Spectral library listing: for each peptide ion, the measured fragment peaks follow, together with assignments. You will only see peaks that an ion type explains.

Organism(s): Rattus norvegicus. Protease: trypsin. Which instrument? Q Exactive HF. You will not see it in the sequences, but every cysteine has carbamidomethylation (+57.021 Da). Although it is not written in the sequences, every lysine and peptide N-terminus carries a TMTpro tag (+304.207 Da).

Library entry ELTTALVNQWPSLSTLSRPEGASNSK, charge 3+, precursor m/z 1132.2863
	159.0916 [2] "W immonium"
	243.1086 [1] "NQ internal"
	305.2144 [2] "cleaved tag"
	434.2569 [7] "b1"
	451.3197 [2] "y1"
	538.3520 [1] "y2"
	547.3409 [4] "b2"
	648.3889 [4] "b3"
	731.4253 [2] "b4-H2O"
	739.4276 [1] "y4"
	749.4372 [5] "b4"
	802.4633 [4] "b5-H2O"
	820.4736 [12] "b5"
	867.4851 [3] "y6"
	933.5577 [15] "b6"
	1032.6260 [11] "b7"
	1093.5813 [5] "y8"
	1146.6696 [5] "b8"
	1274.7285 [8] "b9"
	1336.7163 [2] "y10"
	1432.8125 [2] "a10"
	1449.7959 [1] "y11"
	1460.8088 [3] "b10"
	1637.8815 [3] "y13"
	1837.9937 [2] "y15"
	1917.0262 [1] "y16-H2O"
	1935.0474 [28] "y16"
	2103.1035 [1] "y17-H2O"
	2121.1270 [8] "y17"
	2231.1675 [1] "y18-H2O"
	2249.1865 [3] "y18"
	2302.2754 [2] "b18"
	2346.2031 [1] "y19-NH3"
	2363.2280 [9] "y19"
	2462.2969 [5] "y20"
	2528.3701 [2] "b20"
	2575.3821 [4] "y21"
	2646.4197 [3] "y22"
	2747.4668 [3] "y23"
	2848.5137 [4] "y24"
	2944.5420 [1] "b25"
	2961.5894 [4] "y25"
	3394.8459 [100] "precursor"
Confidence: secure, 99%

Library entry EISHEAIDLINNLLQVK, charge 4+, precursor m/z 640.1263
	110.0711 [3] "H immonium"
	200.1392 [2] "IN-CO internal"
	228.1341 [2] "IN internal"
	229.0930 [4] "NN internal"
	242.1498 [2] "LQ internal"
	305.2143 [2] "cleaved tag"
	342.1771 [2] "INN internal"
	434.2566 [1] "b1"
	451.3197 [30] "y1"
	547.3406 [1] "b2"
	550.3882 [22] "y2"
	634.3734 [4] "b3"
	660.4368 [6] "y3-H2O"
	661.4198 [9] "y3-NH3"
	678.4468 [21] "y3"
	743.4374 [2] "a4"
	771.4313 [3] "b4"
	791.5306 [10] "y4"
	872.4792 [2] "a5"
	900.4743 [15] "b5"
	971.5112 [23] "b6"
	1056.6000 [3] "a7"
	1084.5958 [14] "b7"
	1181.6111 [2] "b8-H2O"
	1199.6219 [100] "b8"
	1284.7118 [11] "a9"
	1294.6956 [2] "b9-H2O"
	1312.7065 [60] "b9"
	1397.7961 [4] "a10"
	1407.7797 [1] "b10-H2O"
	1425.7906 [20] "b10"
	1511.8383 [2] "a11"
	1521.8229 [2] "b11-H2O"
	1539.8354 [29] "b11"
	1625.8804 [3] "a12"
	1636.8502 [10] "b12-NH3"
	1653.8755 [25] "b12"
	1749.9388 [2] "b13-NH3"
	1766.9597 [8] "b13"
Confidence: secure, 99%